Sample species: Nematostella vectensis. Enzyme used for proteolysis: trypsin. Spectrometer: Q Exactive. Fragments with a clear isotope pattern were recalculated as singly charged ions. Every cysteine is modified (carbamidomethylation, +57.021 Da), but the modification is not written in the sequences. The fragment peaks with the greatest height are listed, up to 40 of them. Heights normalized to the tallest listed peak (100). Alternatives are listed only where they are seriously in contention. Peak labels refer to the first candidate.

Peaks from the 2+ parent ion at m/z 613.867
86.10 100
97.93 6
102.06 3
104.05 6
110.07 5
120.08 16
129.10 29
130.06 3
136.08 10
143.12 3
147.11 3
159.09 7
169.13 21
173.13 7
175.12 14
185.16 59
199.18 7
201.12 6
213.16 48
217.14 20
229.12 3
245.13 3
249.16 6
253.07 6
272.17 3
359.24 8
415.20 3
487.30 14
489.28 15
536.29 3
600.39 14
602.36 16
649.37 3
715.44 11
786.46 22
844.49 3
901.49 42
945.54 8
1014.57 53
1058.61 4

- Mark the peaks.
  175.12: y1 | 359.24: y3 | 487.30: y4 | 600.39: y5 | 786.46: y6 | 901.49: y7 | 1014.57: y8 | 213.16: b2 | 185.16: a2 | 201.12: LD-CO internal | 229.12: LD internal | 415.20: LDW internal | 86.10: immonium L/I | 159.09: immonium W

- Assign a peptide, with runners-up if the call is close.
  {"VLLDWLQALR": "99%"}